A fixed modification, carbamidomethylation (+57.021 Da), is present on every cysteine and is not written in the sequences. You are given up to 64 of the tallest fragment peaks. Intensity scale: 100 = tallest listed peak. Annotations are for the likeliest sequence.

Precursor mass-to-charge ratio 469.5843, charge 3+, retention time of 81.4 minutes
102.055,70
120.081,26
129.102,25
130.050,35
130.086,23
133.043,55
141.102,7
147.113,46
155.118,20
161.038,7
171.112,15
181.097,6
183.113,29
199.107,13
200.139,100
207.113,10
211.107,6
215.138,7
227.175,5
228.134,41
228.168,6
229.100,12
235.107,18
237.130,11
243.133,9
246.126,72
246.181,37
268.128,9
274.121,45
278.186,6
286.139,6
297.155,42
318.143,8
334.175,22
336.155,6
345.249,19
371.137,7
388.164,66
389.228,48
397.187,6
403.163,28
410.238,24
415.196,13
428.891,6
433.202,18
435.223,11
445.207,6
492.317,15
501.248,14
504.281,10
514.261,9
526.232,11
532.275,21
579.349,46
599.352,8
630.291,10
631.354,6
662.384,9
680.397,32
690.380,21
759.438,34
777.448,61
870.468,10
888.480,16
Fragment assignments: [(147.113, "y(1) +K"), (246.181, "y(2) +V"), (345.249, "y(3) +V"), (492.317, "y(4) +F"), (579.349, "y(5) +S"), (680.397, "y(6) +T"), (777.448, "y(7) +P"), (389.228, "y(7)(2+)"), (228.134, "b(2) +NL"), (388.164, "b(3) +C"), (501.248, "b(4) +L"), (630.291, "b(5) +E"), (129.102, "y(1)-H2O"), (130.086, "y(1)-NH3"), (228.168, "y(2)-H2O"), (662.384, "y(6)-H2O"), (759.438, "y(7)-H2O"), (888.480, "y(8)-H2O"), (211.107, "b(2)-NH3"), (371.137, "b(3)-NH3"), (200.139, "a(2)"), (171.112, "internal-PT-CO"), (181.097, "internal-PT-H2O"), (199.107, "internal-PT"), (207.113, "internal-SF-CO"), (215.138, "internal-LE-CO"), (235.107, "internal-SF"), (243.133, "internal-LE"), (246.126, "internal-LC-CO"), (268.128, "internal-PTS-H2O"), (274.121, "internal-LC"), (286.139, "internal-PTS"), (318.143, "internal-TSF-H2O"), (334.175, "internal-SFV"), (336.155, "internal-TSF"), (403.163, "internal-CLE"), (435.223, "internal-TSFV"), (532.275, "internal-PTSFV"), (102.055, "imm(E)"), (120.081, "imm(F)"), (133.043, "imm(C(cam))")]
Interpretation: NLCLEPTSFVVK [near certain]
Mods: only the fixed ones | Elemental formula: C63H103N15O19S | Monoisotopic mass: 1405.7275 Da | Mass error: +2.5 ppm | Share of listed intensity explained: 78% | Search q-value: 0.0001 | Organism: Marchantia polymorpha | Measured neutral mass: 1405.731 Da | Order not shown by the fragments: N1-L2

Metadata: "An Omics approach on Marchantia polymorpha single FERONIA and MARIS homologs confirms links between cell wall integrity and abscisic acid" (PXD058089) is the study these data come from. Species of origin: Marchantia polymorpha. The enzyme used for digestion was trypsin. Instrument: Q Exactive Plus, HCD.